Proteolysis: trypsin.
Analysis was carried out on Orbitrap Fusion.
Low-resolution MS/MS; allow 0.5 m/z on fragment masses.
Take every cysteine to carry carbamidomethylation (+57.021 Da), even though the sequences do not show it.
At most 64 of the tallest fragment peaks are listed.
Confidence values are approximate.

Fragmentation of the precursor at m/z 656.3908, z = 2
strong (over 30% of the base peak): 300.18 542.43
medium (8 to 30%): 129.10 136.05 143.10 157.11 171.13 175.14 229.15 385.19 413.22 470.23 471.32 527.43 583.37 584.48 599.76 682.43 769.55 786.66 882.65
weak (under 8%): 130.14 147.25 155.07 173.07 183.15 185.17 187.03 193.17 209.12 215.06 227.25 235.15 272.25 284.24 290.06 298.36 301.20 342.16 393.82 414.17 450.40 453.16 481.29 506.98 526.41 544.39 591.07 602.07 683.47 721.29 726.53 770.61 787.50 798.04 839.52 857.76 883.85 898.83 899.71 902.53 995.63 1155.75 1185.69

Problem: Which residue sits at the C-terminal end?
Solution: It is arginine (R).

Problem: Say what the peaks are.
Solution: 175.14 y1 | 544.39 y4 | 786.66 y6 | 393.82 y6^2 | 899.71 y7 | 450.40 y7^2 | 506.98 y8^2 | 542.43 y9^2 | 599.76 y10^2 | 229.15 b2 | 300.18 b3 | 413.22 b4 | 157.11 y1-18 | 995.63 y8-17 | 272.25 a3 | 839.52 a8 | 414.17 b4+i | 787.50 y6+i

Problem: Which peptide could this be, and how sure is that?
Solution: IDALLLEVNRR [very high, 99%]

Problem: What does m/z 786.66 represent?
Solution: Ion y6 is the peak at m/z 786.66: the last 6 residues (LEVNRR), charge 1+.